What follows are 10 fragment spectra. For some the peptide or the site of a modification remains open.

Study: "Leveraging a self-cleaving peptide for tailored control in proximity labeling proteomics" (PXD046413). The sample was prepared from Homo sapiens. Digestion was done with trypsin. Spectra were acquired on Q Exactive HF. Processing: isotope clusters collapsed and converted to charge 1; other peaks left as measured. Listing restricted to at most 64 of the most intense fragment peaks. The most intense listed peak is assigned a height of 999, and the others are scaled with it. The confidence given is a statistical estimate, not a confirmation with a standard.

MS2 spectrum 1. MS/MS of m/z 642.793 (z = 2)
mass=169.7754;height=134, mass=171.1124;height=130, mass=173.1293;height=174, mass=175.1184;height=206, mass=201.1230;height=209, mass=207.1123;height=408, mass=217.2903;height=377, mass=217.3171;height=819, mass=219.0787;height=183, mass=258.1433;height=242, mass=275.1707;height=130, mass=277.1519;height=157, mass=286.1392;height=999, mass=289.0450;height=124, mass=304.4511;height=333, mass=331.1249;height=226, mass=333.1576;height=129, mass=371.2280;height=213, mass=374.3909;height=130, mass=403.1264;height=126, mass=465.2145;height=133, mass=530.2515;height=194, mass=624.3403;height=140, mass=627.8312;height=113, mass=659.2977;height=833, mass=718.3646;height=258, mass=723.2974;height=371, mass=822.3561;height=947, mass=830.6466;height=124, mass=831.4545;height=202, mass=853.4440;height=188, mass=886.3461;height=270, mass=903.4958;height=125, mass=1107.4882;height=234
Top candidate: LGDLYEEE[Methyl]M[Oxidation]R - 0.65; or LGDLYE[Methyl]EEM[Oxidation]R - 0.10; or LGDLYEE[Methyl]EM[Oxidation]R - 0.10
Same sequence; the site is what is uncertain.
Organism: Homo sapiens
Assigned peaks for the first candidate:
mass=169.7754;height=134 "unassigned", mass=171.1124;height=130 "b2+", mass=173.1293;height=174 "unassigned", mass=175.1184;height=206 "y1+", mass=201.1230;height=209 "unassigned", mass=207.1123;height=408 "unassigned", mass=217.2903;height=377 "unassigned", mass=217.3171;height=819 "unassigned", mass=219.0787;height=183 "unassigned", mass=258.1433;height=242 "a3+", mass=275.1707;height=130 "unassigned", mass=277.1519;height=157 "unassigned", mass=286.1392;height=999 "b3+", mass=289.0450;height=124 "unassigned", mass=304.4511;height=333 "unassigned", mass=331.1249;height=226 "unassigned", mass=333.1576;height=129 "unassigned", mass=371.2280;height=213 "unassigned", mass=374.3909;height=130 "unassigned", mass=403.1264;height=126 "unassigned", mass=465.2145;height=133 "y3+", mass=530.2515;height=194 "unassigned", mass=624.3403;height=140 "unassigned", mass=627.8312;height=113 "unassigned", mass=659.2977;height=833 "y5-CH4SO+", mass=718.3646;height=258 "unassigned", mass=723.2974;height=371 "y5+", mass=822.3561;height=947 "y6-CH4SO+", mass=830.6466;height=124 "unassigned", mass=831.4545;height=202 "unassigned", mass=853.4440;height=188 "unassigned", mass=886.3461;height=270 "unassigned", mass=903.4958;height=125 "unassigned", mass=1107.4882;height=234 "y9-CH4SO+"

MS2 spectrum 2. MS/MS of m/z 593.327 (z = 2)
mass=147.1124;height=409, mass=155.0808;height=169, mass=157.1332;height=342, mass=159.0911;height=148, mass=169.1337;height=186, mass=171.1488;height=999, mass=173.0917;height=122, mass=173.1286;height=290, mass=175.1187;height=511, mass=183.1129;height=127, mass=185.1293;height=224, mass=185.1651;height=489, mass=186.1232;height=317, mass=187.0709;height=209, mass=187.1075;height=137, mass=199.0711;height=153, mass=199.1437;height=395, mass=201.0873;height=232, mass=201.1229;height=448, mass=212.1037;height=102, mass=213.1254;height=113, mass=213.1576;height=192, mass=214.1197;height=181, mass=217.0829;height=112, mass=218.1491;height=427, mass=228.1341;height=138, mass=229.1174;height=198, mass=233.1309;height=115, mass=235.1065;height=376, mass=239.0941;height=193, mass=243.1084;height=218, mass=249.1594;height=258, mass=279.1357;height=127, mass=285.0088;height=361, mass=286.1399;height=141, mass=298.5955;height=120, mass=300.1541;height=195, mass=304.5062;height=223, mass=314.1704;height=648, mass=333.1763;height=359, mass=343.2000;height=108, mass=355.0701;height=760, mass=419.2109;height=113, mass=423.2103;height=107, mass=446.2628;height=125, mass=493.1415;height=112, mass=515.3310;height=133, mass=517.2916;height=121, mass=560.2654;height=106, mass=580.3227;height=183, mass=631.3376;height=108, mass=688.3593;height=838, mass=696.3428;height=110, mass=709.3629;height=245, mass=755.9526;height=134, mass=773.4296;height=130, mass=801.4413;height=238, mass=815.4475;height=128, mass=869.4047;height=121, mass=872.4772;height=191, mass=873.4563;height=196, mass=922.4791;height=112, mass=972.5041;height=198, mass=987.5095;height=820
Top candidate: no confident match

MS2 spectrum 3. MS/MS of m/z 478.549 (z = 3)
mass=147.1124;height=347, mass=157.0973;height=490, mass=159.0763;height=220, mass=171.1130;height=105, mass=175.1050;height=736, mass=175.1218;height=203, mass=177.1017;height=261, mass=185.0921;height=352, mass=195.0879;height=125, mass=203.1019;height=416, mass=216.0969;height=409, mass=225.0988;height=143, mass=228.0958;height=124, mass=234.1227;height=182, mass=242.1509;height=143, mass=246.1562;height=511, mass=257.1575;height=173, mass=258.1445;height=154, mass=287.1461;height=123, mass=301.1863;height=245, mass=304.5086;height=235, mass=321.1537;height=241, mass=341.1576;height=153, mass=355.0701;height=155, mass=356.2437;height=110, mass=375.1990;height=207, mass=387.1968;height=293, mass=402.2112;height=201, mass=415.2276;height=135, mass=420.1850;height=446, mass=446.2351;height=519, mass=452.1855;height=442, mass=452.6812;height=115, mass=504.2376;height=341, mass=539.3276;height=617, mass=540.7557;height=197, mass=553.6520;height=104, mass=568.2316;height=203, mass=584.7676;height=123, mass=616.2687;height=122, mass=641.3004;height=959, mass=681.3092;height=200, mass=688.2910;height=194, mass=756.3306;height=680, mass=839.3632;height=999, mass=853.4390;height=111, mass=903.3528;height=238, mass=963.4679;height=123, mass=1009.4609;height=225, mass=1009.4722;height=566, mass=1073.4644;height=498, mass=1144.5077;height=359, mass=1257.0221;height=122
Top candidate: TTSAGIM[Oxidation]DHEEAR - 0.99
Calculated monoisotopic mass: 1432.6253 Da
Share of listed intensity explained: 59%
Organism: Homo sapiens
Assigned peaks:
mass=147.1124;height=347 "unassigned", mass=157.0973;height=490 "unassigned", mass=159.0763;height=220 "int SA", mass=171.1130;height=105 "int GI", mass=175.1050;height=736 "a2+", mass=175.1218;height=203 "y1+", mass=177.1017;height=261 "unassigned", mass=185.0921;height=352 "b2-H2O+", mass=195.0879;height=125 "unassigned", mass=203.1019;height=416 "b2+", mass=216.0969;height=409 "int SAG", mass=225.0988;height=143 "unassigned", mass=228.0958;height=124 "unassigned", mass=234.1227;height=182 "unassigned", mass=242.1509;height=143 "int AGI", mass=246.1562;height=511 "y2+", mass=257.1575;height=173 "unassigned", mass=258.1445;height=154 "unassigned", mass=287.1461;height=123 "unassigned", mass=301.1863;height=245 "unassigned", mass=304.5086;height=235 "unassigned", mass=321.1537;height=241 "y5++", mass=341.1576;height=153 "unassigned", mass=355.0701;height=155 "unassigned", mass=356.2437;height=110 "unassigned", mass=375.1990;height=207 "y3+", mass=387.1968;height=293 "unassigned", mass=402.2112;height=201 "unassigned", mass=415.2276;height=135 "unassigned", mass=420.1850;height=446 "y7-CH4SO++", mass=446.2351;height=519 "unassigned", mass=452.1855;height=442 "y7++", mass=452.6812;height=115 "unassigned", mass=504.2376;height=341 "y4+", mass=539.3276;height=617 "unassigned", mass=540.7557;height=197 "unassigned", mass=553.6520;height=104 "unassigned", mass=568.2316;height=203 "unassigned", mass=584.7676;height=123 "unassigned", mass=616.2687;height=122 "y11++", mass=641.3004;height=959 "y5+", mass=681.3092;height=200 "unassigned", mass=688.2910;height=194 "unassigned", mass=756.3306;height=680 "y6+", mass=839.3632;height=999 "y7-CH4SO+", mass=853.4390;height=111 "unassigned", mass=903.3528;height=238 "y7+", mass=963.4679;height=123 "unassigned", mass=1009.4609;height=225 "unassigned", mass=1009.4722;height=566 "y9-CH4SO+", mass=1073.4644;height=498 "y9+", mass=1144.5077;height=359 "y10+", mass=1257.0221;height=122 "unassigned"

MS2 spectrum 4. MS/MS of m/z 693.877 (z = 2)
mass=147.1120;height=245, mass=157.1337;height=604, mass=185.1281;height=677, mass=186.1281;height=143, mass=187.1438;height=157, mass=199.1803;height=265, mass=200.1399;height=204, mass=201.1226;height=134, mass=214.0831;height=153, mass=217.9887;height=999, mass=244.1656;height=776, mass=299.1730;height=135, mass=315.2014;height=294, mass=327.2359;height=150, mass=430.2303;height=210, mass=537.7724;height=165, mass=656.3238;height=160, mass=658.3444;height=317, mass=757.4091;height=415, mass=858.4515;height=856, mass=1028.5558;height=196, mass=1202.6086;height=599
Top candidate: IASSGLTVEVDAPK - 0.99
Calculated monoisotopic mass: 1385.7402 Da
Share of listed intensity explained: 68%
Organism: Homo sapiens
Assigned peaks:
mass=147.1120;height=245 "y1+", mass=157.1337;height=604 "a2+", mass=185.1281;height=677 "b2+", mass=186.1281;height=143 "unassigned", mass=187.1438;height=157 "unassigned", mass=199.1803;height=265 "unassigned", mass=200.1399;height=204 "unassigned", mass=201.1226;height=134 "int TV", mass=214.0831;height=153 "unassigned", mass=217.9887;height=999 "unassigned", mass=244.1656;height=776 "y2+", mass=299.1730;height=135 "unassigned", mass=315.2014;height=294 "y3+", mass=327.2359;height=150 "unassigned", mass=430.2303;height=210 "y4+", mass=537.7724;height=165 "unassigned", mass=656.3238;height=160 "unassigned", mass=658.3444;height=317 "y6+", mass=757.4091;height=415 "y7+", mass=858.4515;height=856 "b9+", mass=1028.5558;height=196 "y10+", mass=1202.6086;height=599 "y12+"

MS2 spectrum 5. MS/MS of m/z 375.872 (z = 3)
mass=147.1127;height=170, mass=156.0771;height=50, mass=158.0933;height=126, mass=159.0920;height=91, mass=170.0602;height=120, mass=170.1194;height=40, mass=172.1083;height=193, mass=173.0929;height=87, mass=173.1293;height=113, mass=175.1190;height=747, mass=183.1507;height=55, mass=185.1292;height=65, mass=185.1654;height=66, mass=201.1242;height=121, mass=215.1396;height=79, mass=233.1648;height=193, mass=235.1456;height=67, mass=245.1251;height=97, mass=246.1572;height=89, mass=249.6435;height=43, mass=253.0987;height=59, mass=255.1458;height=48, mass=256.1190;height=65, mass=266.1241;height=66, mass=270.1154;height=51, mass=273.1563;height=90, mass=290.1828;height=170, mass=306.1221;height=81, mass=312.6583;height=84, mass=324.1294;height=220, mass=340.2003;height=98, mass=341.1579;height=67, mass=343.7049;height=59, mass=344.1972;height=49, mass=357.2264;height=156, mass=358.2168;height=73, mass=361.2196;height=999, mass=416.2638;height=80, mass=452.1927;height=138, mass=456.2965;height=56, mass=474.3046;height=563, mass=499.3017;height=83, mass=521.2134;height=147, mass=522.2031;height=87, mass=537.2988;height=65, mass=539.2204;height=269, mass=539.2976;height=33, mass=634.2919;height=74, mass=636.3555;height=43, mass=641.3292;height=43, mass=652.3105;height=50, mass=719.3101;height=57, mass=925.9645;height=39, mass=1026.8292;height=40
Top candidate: DAHQSLLATR[Methyl] - 0.55
Assigned peaks:
mass=147.1127;height=170 "unassigned", mass=156.0771;height=50 "unassigned", mass=158.0933;height=126 "unassigned", mass=159.0920;height=91 "unassigned", mass=170.0602;height=120 "unassigned", mass=170.1194;height=40 "unassigned", mass=172.1083;height=193 "y1-NH3+", mass=173.0929;height=87 "int AT", mass=173.1293;height=113 "int SL-CO", mass=175.1190;height=747 "unassigned", mass=183.1507;height=55 "unassigned", mass=185.1292;height=65 "int LA", mass=185.1654;height=66 "unassigned", mass=201.1242;height=121 "int SL", mass=215.1396;height=79 "unassigned", mass=233.1648;height=193 "unassigned", mass=235.1456;height=67 "unassigned", mass=245.1251;height=97 "unassigned", mass=246.1572;height=89 "unassigned", mass=249.6435;height=43 "unassigned", mass=253.0987;height=59 "unassigned", mass=255.1458;height=48 "unassigned", mass=256.1190;height=65 "unassigned", mass=266.1241;height=66 "int HQ", mass=270.1154;height=51 "b5++", mass=273.1563;height=90 "y2-NH3+", mass=290.1828;height=170 "y2+", mass=306.1221;height=81 "b3-H2O+", mass=312.6583;height=84 "unassigned", mass=324.1294;height=220 "b3+", mass=340.2003;height=98 "unassigned", mass=341.1579;height=67 "unassigned", mass=343.7049;height=59 "unassigned", mass=344.1972;height=49 "y3-NH3+", mass=357.2264;height=156 "unassigned", mass=358.2168;height=73 "unassigned", mass=361.2196;height=999 "y3+", mass=416.2638;height=80 "unassigned", mass=452.1927;height=138 "b4+", mass=456.2965;height=56 "y4-H2O+", mass=474.3046;height=563 "y4+", mass=499.3017;height=83 "unassigned", mass=521.2134;height=147 "b5-H2O+", mass=522.2031;height=87 "b5-NH3+", mass=537.2988;height=65 "unassigned", mass=539.2204;height=269 "b5+", mass=539.2976;height=33 "unassigned", mass=634.2919;height=74 "b6-H2O+", mass=636.3555;height=43 "unassigned", mass=641.3292;height=43 "unassigned", mass=652.3105;height=50 "b6+", mass=719.3101;height=57 "unassigned", mass=925.9645;height=39 "unassigned", mass=1026.8292;height=40 "unassigned"

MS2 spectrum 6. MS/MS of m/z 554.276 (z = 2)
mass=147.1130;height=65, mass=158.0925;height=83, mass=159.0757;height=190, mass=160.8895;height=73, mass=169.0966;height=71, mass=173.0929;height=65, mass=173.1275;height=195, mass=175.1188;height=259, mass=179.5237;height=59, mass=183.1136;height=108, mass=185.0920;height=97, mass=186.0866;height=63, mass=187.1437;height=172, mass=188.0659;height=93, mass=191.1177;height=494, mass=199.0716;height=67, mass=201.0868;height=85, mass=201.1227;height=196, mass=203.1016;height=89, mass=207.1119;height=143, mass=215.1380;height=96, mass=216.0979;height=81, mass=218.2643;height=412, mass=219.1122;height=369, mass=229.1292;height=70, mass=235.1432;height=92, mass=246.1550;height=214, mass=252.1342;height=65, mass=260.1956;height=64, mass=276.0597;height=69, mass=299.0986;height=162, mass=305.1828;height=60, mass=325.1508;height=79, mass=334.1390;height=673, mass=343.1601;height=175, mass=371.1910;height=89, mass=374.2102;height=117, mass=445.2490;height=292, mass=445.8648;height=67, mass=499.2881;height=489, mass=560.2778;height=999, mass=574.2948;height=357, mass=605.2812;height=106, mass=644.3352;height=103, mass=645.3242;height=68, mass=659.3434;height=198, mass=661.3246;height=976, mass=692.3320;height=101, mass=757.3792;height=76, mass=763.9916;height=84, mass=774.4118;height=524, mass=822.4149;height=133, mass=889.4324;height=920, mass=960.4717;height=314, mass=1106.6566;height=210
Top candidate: FADLSE[Methyl]AANR - 0.50; or FADLSEAANR[Methyl] - 0.05
Same sequence; the site is what is uncertain.
Assigned peaks for the first candidate:
mass=147.1130;height=65 "unassigned", mass=158.0925;height=83 "y1-NH3+", mass=159.0757;height=190 "unassigned", mass=160.8895;height=73 "unassigned", mass=169.0966;height=71 "unassigned", mass=173.0929;height=65 "unassigned", mass=173.1275;height=195 "int LS-CO", mass=175.1188;height=259 "y1+", mass=179.5237;height=59 "unassigned", mass=183.1136;height=108 "int LS-H2O", mass=185.0920;height=97 "unassigned", mass=186.0866;height=63 "int AN", mass=187.1437;height=172 "unassigned", mass=188.0659;height=93 "unassigned", mass=191.1177;height=494 "a2+", mass=199.0716;height=67 "unassigned", mass=201.0868;height=85 "unassigned", mass=201.1227;height=196 "int LS", mass=203.1016;height=89 "unassigned", mass=207.1119;height=143 "unassigned", mass=215.1380;height=96 "unassigned", mass=216.0979;height=81 "unassigned", mass=218.2643;height=412 "unassigned", mass=219.1122;height=369 "b2+", mass=229.1292;height=70 "unassigned", mass=235.1432;height=92 "unassigned", mass=246.1550;height=214 "unassigned", mass=252.1342;height=65 "unassigned", mass=260.1956;height=64 "unassigned", mass=276.0597;height=69 "unassigned", mass=299.0986;height=162 "unassigned", mass=305.1828;height=60 "unassigned", mass=325.1508;height=79 "unassigned", mass=334.1390;height=673 "b3+", mass=343.1601;height=175 "unassigned", mass=371.1910;height=89 "unassigned", mass=374.2102;height=117 "unassigned", mass=445.2490;height=292 "unassigned", mass=445.8648;height=67 "unassigned", mass=499.2881;height=489 "unassigned", mass=560.2778;height=999 "unassigned", mass=574.2948;height=357 "y5+", mass=605.2812;height=106 "unassigned", mass=644.3352;height=103 "unassigned", mass=645.3242;height=68 "unassigned", mass=659.3434;height=198 "unassigned", mass=661.3246;height=976 "y6+", mass=692.3320;height=101 "unassigned", mass=757.3792;height=76 "y7-NH3+", mass=763.9916;height=84 "unassigned", mass=774.4118;height=524 "y7+", mass=822.4149;height=133 "unassigned", mass=889.4324;height=920 "y8+", mass=960.4717;height=314 "y9+", mass=1106.6566;height=210 "unassigned"

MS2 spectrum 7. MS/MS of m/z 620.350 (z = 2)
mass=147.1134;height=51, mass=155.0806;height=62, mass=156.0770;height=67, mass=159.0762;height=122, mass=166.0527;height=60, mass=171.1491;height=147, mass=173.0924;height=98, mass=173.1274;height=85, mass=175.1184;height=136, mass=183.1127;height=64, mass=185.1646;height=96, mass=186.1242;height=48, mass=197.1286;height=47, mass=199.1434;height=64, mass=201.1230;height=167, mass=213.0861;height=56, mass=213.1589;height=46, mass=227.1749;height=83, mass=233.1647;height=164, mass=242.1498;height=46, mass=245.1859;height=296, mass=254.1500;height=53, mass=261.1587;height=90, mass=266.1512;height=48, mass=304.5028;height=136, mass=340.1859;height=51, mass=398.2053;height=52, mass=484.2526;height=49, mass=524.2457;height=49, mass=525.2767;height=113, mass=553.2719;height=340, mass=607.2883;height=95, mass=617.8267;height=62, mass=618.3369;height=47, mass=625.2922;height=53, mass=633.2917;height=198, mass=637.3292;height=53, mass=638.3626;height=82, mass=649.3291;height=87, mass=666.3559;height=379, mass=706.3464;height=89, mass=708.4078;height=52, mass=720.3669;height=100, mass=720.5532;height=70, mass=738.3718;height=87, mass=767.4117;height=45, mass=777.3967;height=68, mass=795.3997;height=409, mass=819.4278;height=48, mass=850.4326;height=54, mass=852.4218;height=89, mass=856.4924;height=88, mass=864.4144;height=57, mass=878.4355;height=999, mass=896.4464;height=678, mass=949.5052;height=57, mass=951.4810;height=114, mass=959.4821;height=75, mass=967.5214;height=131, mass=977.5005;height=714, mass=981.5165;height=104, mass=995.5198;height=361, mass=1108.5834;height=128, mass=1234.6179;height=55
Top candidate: SALSGHLETVIL - 0.99
Calculated monoisotopic mass: 1238.6871 Da
Share of listed intensity explained: 60%
Assigned peaks:
mass=147.1134;height=51 "unassigned", mass=155.0806;height=62 "unassigned", mass=156.0770;height=67 "unassigned", mass=159.0762;height=122 "b2+", mass=166.0527;height=60 "unassigned", mass=171.1491;height=147 "unassigned", mass=173.0924;height=98 "unassigned", mass=173.1274;height=85 "int LS-CO", mass=175.1184;height=136 "unassigned", mass=183.1127;height=64 "int LS-H2O", mass=185.1646;height=96 "int VI-CO", mass=186.1242;height=48 "unassigned", mass=197.1286;height=47 "unassigned", mass=199.1434;height=64 "unassigned", mass=201.1230;height=167 "int LS", mass=213.0861;height=56 "unassigned", mass=213.1589;height=46 "int VI", mass=227.1749;height=83 "y2-H2O+", mass=233.1647;height=164 "unassigned", mass=242.1498;height=46 "unassigned", mass=245.1859;height=296 "y2+", mass=254.1500;height=53 "b3-H2O+", mass=261.1587;height=90 "unassigned", mass=266.1512;height=48 "unassigned", mass=304.5028;height=136 "unassigned", mass=340.1859;height=51 "unassigned", mass=398.2053;height=52 "b8++", mass=484.2526;height=49 "unassigned", mass=524.2457;height=49 "unassigned", mass=525.2767;height=113 "a6+", mass=553.2719;height=340 "b6+", mass=607.2883;height=95 "unassigned", mass=617.8267;height=62 "unassigned", mass=618.3369;height=47 "unassigned", mass=625.2922;height=53 "unassigned", mass=633.2917;height=198 "unassigned", mass=637.3292;height=53 "unassigned", mass=638.3626;height=82 "a7+", mass=649.3291;height=87 "unassigned", mass=666.3559;height=379 "b7+", mass=706.3464;height=89 "unassigned", mass=708.4078;height=52 "unassigned", mass=720.3669;height=100 "unassigned", mass=720.5532;height=70 "unassigned", mass=738.3718;height=87 "unassigned", mass=767.4117;height=45 "unassigned", mass=777.3967;height=68 "unassigned", mass=795.3997;height=409 "b8+", mass=819.4278;height=48 "unassigned", mass=850.4326;height=54 "unassigned", mass=852.4218;height=89 "unassigned", mass=856.4924;height=88 "unassigned", mass=864.4144;height=57 "unassigned", mass=878.4355;height=999 "b9-H2O+", mass=896.4464;height=678 "b9+", mass=949.5052;height=57 "unassigned", mass=951.4810;height=114 "unassigned", mass=959.4821;height=75 "unassigned", mass=967.5214;height=131 "a10+", mass=977.5005;height=714 "b10-H2O+", mass=981.5165;height=104 "unassigned", mass=995.5198;height=361 "b10+", mass=1108.5834;height=128 "unassigned", mass=1234.6179;height=55 "unassigned"

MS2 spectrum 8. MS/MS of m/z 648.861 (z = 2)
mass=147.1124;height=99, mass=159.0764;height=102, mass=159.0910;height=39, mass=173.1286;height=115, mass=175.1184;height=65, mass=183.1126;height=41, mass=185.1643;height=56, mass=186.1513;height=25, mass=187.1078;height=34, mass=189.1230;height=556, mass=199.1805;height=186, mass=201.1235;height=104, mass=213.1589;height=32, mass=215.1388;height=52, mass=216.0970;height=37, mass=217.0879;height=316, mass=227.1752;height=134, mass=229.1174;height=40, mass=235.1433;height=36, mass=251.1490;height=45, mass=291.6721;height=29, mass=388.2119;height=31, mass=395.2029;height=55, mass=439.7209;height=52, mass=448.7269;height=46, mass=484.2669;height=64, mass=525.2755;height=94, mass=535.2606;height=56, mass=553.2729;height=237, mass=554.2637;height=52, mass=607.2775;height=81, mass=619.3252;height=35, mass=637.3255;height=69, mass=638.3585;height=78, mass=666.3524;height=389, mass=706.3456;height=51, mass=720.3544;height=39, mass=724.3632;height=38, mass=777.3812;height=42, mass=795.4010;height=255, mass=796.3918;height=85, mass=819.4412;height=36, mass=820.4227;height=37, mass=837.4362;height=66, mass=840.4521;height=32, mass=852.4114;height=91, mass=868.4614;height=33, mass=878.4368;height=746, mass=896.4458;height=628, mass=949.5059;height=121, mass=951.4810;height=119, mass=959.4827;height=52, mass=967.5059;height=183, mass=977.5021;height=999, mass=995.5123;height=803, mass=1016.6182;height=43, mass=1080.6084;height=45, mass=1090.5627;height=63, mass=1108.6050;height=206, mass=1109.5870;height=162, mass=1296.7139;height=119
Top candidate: SALSGHLETVILG - 0.99
Calculated monoisotopic mass: 1295.7085 Da
Share of listed intensity explained: 73%
Assigned peaks:
mass=147.1124;height=99 "unassigned", mass=159.0764;height=102 "b2+", mass=159.0910;height=39 "unassigned", mass=173.1286;height=115 "int LS-CO", mass=175.1184;height=65 "unassigned", mass=183.1126;height=41 "int LS-H2O", mass=185.1643;height=56 "int VI-CO", mass=186.1513;height=25 "unassigned", mass=187.1078;height=34 "unassigned", mass=189.1230;height=556 "y2+", mass=199.1805;height=186 "int IL-CO", mass=201.1235;height=104 "int LS", mass=213.1589;height=32 "int VI", mass=215.1388;height=52 "unassigned", mass=216.0970;height=37 "unassigned", mass=217.0879;height=316 "unassigned", mass=227.1752;height=134 "int IL", mass=229.1174;height=40 "unassigned", mass=235.1433;height=36 "unassigned", mass=251.1490;height=45 "int HL", mass=291.6721;height=29 "unassigned", mass=388.2119;height=31 "unassigned", mass=395.2029;height=55 "int LSGH", mass=439.7209;height=52 "b9-H2O++", mass=448.7269;height=46 "b9++", mass=484.2669;height=64 "unassigned", mass=525.2755;height=94 "a6+", mass=535.2606;height=56 "b6-H2O+", mass=553.2729;height=237 "b6+", mass=554.2637;height=52 "unassigned", mass=607.2775;height=81 "unassigned", mass=619.3252;height=35 "unassigned", mass=637.3255;height=69 "unassigned", mass=638.3585;height=78 "a7+", mass=666.3524;height=389 "b7+", mass=706.3456;height=51 "unassigned", mass=720.3544;height=39 "unassigned", mass=724.3632;height=38 "unassigned", mass=777.3812;height=42 "b8-H2O+", mass=795.4010;height=255 "b8+", mass=796.3918;height=85 "unassigned", mass=819.4412;height=36 "unassigned", mass=820.4227;height=37 "unassigned", mass=837.4362;height=66 "unassigned", mass=840.4521;height=32 "unassigned", mass=852.4114;height=91 "unassigned", mass=868.4614;height=33 "unassigned", mass=878.4368;height=746 "b9-H2O+", mass=896.4458;height=628 "b9+", mass=949.5059;height=121 "unassigned", mass=951.4810;height=119 "unassigned", mass=959.4827;height=52 "unassigned", mass=967.5059;height=183 "unassigned", mass=977.5021;height=999 "b10-H2O+", mass=995.5123;height=803 "b10+", mass=1016.6182;height=43 "unassigned", mass=1080.6084;height=45 "a11+", mass=1090.5627;height=63 "unassigned", mass=1108.6050;height=206 "b11+", mass=1109.5870;height=162 "unassigned", mass=1296.7139;height=119 "precursor+"

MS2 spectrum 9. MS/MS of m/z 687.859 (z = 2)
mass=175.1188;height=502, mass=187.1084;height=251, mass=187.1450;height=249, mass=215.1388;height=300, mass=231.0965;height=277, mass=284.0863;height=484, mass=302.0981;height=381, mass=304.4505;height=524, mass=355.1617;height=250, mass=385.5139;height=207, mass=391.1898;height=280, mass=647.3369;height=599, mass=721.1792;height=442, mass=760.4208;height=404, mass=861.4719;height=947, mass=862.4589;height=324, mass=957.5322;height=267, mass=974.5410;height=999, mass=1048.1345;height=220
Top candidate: EGDVLTLLE[Methyl]SER - 0.80; or EGDVLTLLESE[Methyl]R - 0.05
Same sequence; the site is what is uncertain.
Organism: Homo sapiens
Assigned peaks for the first candidate:
mass=175.1188;height=502 "y1+", mass=187.1084;height=251 "unassigned", mass=187.1450;height=249 "int LT-CO", mass=215.1388;height=300 "int LT", mass=231.0965;height=277 "int E[Methyl]S", mass=284.0863;height=484 "b3-H2O+", mass=302.0981;height=381 "b3+", mass=304.4505;height=524 "unassigned", mass=355.1617;height=250 "unassigned", mass=385.5139;height=207 "unassigned", mass=391.1898;height=280 "y3+", mass=647.3369;height=599 "y5+", mass=721.1792;height=442 "unassigned", mass=760.4208;height=404 "y6+", mass=861.4719;height=947 "y7+", mass=862.4589;height=324 "unassigned", mass=957.5322;height=267 "y8-NH3+", mass=974.5410;height=999 "y8+", mass=1048.1345;height=220 "unassigned"

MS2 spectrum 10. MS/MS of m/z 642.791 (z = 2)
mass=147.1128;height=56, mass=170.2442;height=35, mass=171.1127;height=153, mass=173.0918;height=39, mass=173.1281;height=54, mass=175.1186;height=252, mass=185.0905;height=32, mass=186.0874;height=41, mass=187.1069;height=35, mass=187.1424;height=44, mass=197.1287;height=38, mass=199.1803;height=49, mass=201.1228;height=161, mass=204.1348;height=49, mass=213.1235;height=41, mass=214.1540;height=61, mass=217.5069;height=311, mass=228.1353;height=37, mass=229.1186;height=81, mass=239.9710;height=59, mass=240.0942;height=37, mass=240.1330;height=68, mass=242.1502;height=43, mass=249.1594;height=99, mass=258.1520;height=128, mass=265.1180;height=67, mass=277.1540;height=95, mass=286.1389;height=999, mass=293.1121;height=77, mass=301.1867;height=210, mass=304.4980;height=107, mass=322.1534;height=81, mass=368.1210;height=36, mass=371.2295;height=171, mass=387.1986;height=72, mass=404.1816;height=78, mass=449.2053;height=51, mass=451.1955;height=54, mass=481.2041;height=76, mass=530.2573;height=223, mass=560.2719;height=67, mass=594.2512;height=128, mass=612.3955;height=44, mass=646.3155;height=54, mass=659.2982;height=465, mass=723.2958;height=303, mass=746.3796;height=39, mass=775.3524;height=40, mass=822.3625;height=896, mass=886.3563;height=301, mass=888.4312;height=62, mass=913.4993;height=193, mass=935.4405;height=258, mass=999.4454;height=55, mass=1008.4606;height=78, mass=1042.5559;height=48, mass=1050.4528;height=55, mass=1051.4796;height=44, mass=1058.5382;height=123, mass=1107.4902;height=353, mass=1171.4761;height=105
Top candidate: LGDLYEE[Methyl]EM[Oxidation]R - 0.85
Calculated monoisotopic mass: 1283.5704 Da
Share of listed intensity explained: 57%
Organism: Homo sapiens
Assigned peaks:
mass=147.1128;height=56 "unassigned", mass=170.2442;height=35 "unassigned", mass=171.1127;height=153 "b2+", mass=173.0918;height=39 "unassigned", mass=173.1281;height=54 "unassigned", mass=175.1186;height=252 "y1+", mass=185.0905;height=32 "unassigned", mass=186.0874;height=41 "unassigned", mass=187.1069;height=35 "unassigned", mass=187.1424;height=44 "unassigned", mass=197.1287;height=38 "unassigned", mass=199.1803;height=49 "unassigned", mass=201.1228;height=161 "unassigned", mass=204.1348;height=49 "unassigned", mass=213.1235;height=41 "unassigned", mass=214.1540;height=61 "unassigned", mass=217.5069;height=311 "unassigned", mass=228.1353;height=37 "unassigned", mass=229.1186;height=81 "unassigned", mass=239.9710;height=59 "unassigned", mass=240.0942;height=37 "unassigned", mass=240.1330;height=68 "unassigned", mass=242.1502;height=43 "unassigned", mass=249.1594;height=99 "unassigned", mass=258.1520;height=128 "unassigned", mass=265.1180;height=67 "unassigned", mass=277.1540;height=95 "unassigned", mass=286.1389;height=999 "b3+", mass=293.1121;height=77 "unassigned", mass=301.1867;height=210 "unassigned", mass=304.4980;height=107 "unassigned", mass=322.1534;height=81 "y2+", mass=368.1210;height=36 "unassigned", mass=371.2295;height=171 "unassigned", mass=387.1986;height=72 "y3-CH4SO+", mass=404.1816;height=78 "unassigned", mass=449.2053;height=51 "int GDLY", mass=451.1955;height=54 "y3+", mass=481.2041;height=76 "unassigned", mass=530.2573;height=223 "y4-CH4SO+", mass=560.2719;height=67 "unassigned", mass=594.2512;height=128 "y4+", mass=612.3955;height=44 "unassigned", mass=646.3155;height=54 "unassigned", mass=659.2982;height=465 "y5-CH4SO+", mass=723.2958;height=303 "y5+", mass=746.3796;height=39 "unassigned", mass=775.3524;height=40 "unassigned", mass=822.3625;height=896 "y6-CH4SO+", mass=886.3563;height=301 "y6+", mass=888.4312;height=62 "unassigned", mass=913.4993;height=193 "unassigned", mass=935.4405;height=258 "y7-CH4SO+", mass=999.4454;height=55 "y7+", mass=1008.4606;height=78 "unassigned", mass=1042.5559;height=48 "unassigned", mass=1050.4528;height=55 "unassigned", mass=1051.4796;height=44 "unassigned", mass=1058.5382;height=123 "unassigned", mass=1107.4902;height=353 "y9-CH4SO+", mass=1171.4761;height=105 "unassigned"